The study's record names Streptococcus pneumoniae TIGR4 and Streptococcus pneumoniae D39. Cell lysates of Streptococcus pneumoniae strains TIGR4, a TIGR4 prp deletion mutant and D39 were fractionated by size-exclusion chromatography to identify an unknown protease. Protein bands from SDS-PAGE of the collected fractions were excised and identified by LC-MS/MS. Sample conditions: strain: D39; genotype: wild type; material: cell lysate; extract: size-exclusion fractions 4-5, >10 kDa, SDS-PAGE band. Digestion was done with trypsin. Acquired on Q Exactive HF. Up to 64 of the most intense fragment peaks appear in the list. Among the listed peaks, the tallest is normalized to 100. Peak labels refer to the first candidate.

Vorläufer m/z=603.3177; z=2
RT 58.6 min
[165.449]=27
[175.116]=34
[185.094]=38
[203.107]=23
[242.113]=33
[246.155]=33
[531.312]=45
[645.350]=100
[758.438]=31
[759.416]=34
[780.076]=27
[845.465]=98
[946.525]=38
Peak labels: y5 = 645.35 | y7 = 845.47 | y4 = 531.31 | y8 = 946.53 | y1 = 175.12 | b3-H2O = 242.11 | y2 = 246.16 | y6 = 758.44
Possible sequences: {"GTTTSLNWVAR": "high, 99%"}
Modifications: none; Calculated monoisotopic mass: 1204.6200 Da; Share of listed intensity explained: 74%; Protein match: Cysteine desulfurase (sufS, A0A0H2ZPW5); Observed mass: 1204.621 Da